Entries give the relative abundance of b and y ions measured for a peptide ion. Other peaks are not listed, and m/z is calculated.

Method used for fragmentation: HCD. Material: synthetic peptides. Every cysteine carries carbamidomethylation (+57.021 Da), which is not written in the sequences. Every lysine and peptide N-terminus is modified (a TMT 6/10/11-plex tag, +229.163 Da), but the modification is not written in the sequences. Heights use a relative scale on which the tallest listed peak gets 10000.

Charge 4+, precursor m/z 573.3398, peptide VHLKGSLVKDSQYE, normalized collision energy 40
148.060;4700 y_1
233.652;800 b_2 2+
311.124;3601 y_2
312.885;1300 b_4 3+
329.239;2600 b_1
331.892;1200 b_5 3+
360.903;2900 b_6 3+
398.597;900 b_7 3+
466.298;2800 b_2
468.823;1100 b_4 2+
497.334;800 b_5 2+
540.850;2500 b_6 2+
550.706;3701 b_9 3+
589.048;10000 b_10 3+
597.392;2900 b_7 2+
618.059;4900 b_11 3+
646.926;1400 b_8 2+
660.745;5000 b_12 3+
998.499;600 y_6

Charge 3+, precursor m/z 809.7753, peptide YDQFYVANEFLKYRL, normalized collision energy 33
288.203;667 y_2
393.234;2666 b_1
404.766;667 y_4 2+
451.266;667 y_3
508.260;7998 b_2
534.842;6665 y_6 2+
636.319;3333 b_3
691.903;2666 y_9 2+
741.438;2000 y_10 2+
783.387;10000 b_4
808.524;1333 y_4
822.969;3333 y_11 2+
896.503;2666 y_12 2+
921.608;1333 y_5
946.451;5332 b_5
960.533;5332 y_13 2+
989.030;1333 b_12 2+
1018.046;3333 y_14 2+
1045.519;2666 b_6
1068.677;2000 y_6
1116.556;1333 b_7
1197.719;1333 y_7
1311.762;1333 y_8
1359.642;1333 b_9
1382.799;2000 y_9

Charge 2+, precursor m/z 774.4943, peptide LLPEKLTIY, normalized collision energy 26
343.254;3101 b_1
456.338;5801 b_2
520.349;600 b_5 2+
546.829;300 y_7 2+
576.891;1700 b_6 2+
603.371;100 y_8 2+
627.415;4800 b_7 2+
682.434;600 b_4
683.957;10000 b_8 2+
866.555;600 y_5
995.597;100 y_6
1092.650;5898 y_7
1205.734;2100 y_8

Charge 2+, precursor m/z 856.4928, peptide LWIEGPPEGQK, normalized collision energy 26
343.254;7334 b_1
376.276;3333 y_1
442.756;667 y_6 2+
529.334;6665 b_2
561.356;3999 y_3
642.418;6001 b_3
685.369;667 y_10 2+
771.460;10000 b_4
787.451;1333 y_5
828.482;6001 b_5
884.504;7334 y_6
941.525;10000 y_7
1070.568;6001 y_8
1151.630;2000 b_8
1183.652;3333 y_9
1336.710;1333 b_10
1369.731;3999 y_10

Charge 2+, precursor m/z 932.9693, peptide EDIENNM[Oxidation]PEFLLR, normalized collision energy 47
175.119;5200 y_1
288.203;800 y_2
359.213;2600 b_1
401.287;500 y_3
474.240;10000 b_2
548.355;1600 y_4
587.324;1899 b_3
716.366;2300 b_4
774.451;900 y_6
830.409;1500 b_5
944.452;1000 b_6

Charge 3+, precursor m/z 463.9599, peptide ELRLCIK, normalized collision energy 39
314.703;2300 b_3 2+
359.213;3201 b_1
376.276;10000 y_1
451.260;1100 b_5 2+
459.791;400 y_5 2+
472.297;1899 b_2
489.360;4500 y_2
507.802;400 b_6 2+
516.333;7100 y_6 2+
649.390;3501 y_3
762.474;1600 y_4

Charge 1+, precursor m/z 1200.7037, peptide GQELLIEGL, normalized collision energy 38
287.192;1200 b_1
415.250;2300 b_2
544.293;10000 b_3
657.377;9199 b_4
770.461;6001 b_5
883.545;1400 b_6
1012.588;600 b_7

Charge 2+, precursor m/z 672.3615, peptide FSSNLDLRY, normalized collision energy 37
182.081;100 y_1
338.182;400 y_2
377.239;1100 b_1
451.266;8901 y_3
464.271;600 b_2
551.303;700 b_3
566.293;200 y_4
665.346;2700 b_4
778.430;900 b_5
880.452;300 y_7
893.457;10000 b_6
967.484;900 y_8
1006.541;500 b_7